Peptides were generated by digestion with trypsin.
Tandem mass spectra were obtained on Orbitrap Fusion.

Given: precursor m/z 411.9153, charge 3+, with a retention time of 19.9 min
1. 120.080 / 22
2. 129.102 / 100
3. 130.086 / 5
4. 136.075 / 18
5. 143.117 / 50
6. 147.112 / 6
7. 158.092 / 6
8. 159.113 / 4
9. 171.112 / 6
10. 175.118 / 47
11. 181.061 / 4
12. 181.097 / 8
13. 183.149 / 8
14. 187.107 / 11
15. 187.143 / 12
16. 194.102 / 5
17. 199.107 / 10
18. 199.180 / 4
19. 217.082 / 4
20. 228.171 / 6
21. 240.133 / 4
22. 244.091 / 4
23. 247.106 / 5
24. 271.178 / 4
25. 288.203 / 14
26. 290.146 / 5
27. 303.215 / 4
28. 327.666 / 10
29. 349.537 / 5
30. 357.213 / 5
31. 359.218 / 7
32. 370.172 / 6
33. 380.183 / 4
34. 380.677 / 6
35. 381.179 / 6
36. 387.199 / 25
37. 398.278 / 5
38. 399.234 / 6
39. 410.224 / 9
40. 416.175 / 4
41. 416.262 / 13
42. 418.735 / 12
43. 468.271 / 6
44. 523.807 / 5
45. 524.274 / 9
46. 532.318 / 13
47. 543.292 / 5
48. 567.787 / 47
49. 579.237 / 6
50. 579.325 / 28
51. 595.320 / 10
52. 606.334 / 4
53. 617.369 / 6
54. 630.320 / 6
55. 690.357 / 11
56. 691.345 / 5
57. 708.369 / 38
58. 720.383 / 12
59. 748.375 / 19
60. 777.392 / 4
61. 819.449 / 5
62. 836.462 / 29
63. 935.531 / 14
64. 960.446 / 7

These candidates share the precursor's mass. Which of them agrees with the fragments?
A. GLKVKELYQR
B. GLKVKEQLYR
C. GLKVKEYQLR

The answer is C, GLKVKEYQLR.

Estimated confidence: confident
Assignments: 136.075 = Y immonium, 143.117 = a2, 158.092 = y1-NH3, 171.112 = b2, 175.118 = y1, 228.171 = KV internal, 271.178 = y2-NH3, 288.203 = y2, 357.213 = VKE internal, 398.278 = b4, 399.234 = y3-NH3, 410.224 = y6-NH3++, 416.262 = y3, 418.735 = y6++, 468.271 = y7++, 523.807 = y8-NH3++, 532.318 = y8++, 579.325 = y4, 617.369 = p++, 690.357 = y5-H2O, 691.345 = y5-NH3, 708.369 = y5, 836.462 = y6, 935.531 = y7